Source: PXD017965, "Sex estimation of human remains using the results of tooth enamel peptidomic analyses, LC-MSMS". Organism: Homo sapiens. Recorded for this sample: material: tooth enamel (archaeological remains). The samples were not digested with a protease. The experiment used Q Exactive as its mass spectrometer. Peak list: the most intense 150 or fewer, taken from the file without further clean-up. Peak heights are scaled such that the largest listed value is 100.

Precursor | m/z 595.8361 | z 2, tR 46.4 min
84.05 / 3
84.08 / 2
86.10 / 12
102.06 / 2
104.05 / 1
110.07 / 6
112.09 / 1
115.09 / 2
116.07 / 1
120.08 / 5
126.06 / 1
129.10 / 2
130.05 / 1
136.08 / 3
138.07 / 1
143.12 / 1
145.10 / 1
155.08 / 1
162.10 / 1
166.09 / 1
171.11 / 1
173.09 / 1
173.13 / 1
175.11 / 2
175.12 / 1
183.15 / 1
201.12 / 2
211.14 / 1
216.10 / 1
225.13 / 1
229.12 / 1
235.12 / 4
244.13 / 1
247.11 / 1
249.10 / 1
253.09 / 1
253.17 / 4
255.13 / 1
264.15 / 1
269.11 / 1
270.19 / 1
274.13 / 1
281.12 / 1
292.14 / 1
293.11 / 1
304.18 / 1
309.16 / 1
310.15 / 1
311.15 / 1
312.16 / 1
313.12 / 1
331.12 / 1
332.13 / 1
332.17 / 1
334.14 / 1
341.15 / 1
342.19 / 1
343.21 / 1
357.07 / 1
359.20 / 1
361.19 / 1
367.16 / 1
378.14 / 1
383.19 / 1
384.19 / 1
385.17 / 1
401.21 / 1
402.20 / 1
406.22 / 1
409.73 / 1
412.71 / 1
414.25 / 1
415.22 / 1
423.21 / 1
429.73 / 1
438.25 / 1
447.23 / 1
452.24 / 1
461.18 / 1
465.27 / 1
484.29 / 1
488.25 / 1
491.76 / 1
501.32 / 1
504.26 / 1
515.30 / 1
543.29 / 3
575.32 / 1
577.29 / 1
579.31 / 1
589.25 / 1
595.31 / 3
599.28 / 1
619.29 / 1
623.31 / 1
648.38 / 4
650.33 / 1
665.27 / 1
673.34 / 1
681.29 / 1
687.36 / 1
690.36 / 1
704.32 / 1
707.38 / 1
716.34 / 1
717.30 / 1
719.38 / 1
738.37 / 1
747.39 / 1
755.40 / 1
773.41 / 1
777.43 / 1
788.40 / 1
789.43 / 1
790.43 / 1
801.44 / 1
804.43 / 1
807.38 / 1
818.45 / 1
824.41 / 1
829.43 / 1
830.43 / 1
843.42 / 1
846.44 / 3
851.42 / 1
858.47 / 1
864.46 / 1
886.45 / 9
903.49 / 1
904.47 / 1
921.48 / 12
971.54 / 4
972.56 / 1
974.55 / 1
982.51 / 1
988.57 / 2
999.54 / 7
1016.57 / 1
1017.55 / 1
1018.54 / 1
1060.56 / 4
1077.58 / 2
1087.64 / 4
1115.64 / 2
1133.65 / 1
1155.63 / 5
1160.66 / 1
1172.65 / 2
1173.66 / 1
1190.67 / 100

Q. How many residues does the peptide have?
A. Its length is 11 residues.

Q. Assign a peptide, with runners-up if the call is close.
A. LRGSEFRGIVG [99%]

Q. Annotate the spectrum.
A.
| m/z | ion |
|---|---|
| 175.11 | y(2)+ |
| 501.32 | y(5)+ |
| 648.38 | y(6)+ |
| 777.43 | y(7)+ |
| 864.46 | y(8)+ |
| 921.48 | y(9)+ |
| 1077.58 | y(10)+ |
| 270.19 | b(2)+ |
| 414.25 | b(4)+ |
| 543.29 | b(5)+ |
| 690.36 | b(6)+ |
| 903.49 | b(8)+ |
| 452.24 | b(8)++ |
| 1016.57 | b(9)+ |
| 1115.64 | b(10)+ |
| 484.29 | y(5)-NH3+ |
| 1060.56 | y(10)-NH3+ |
| 253.17 | b(2)-NH3+ |
| 829.43 | b(7)-NH3+ |
| 415.22 | b(7)-NH3++ |
| 886.45 | b(8)-NH3+ |
| 999.54 | b(9)-NH3+ |
| 515.30 | a(5)+ |
| 988.57 | a(9)+ |
| 1087.64 | a(10)+ |
| 1190.67 | parent+ |
| 84.05 | Imm-E-H2O |
| 86.10 | Imm-L/I |
| 102.06 | Imm-E |
| 112.09 | Imm-R-NH3 |
| 120.08 | Imm-F |

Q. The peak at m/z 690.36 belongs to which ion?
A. For m/z 690.36, the assignment is b(6)+: the first 6 residues (LRGSEF), charge 1+.

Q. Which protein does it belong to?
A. Collagen alpha-1(XVII) chain (COL17A1, Q9UMD9), residues 1168 to 1178.

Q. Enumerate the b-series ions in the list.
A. b2, b4, b5, b6, b8, b9 and b10.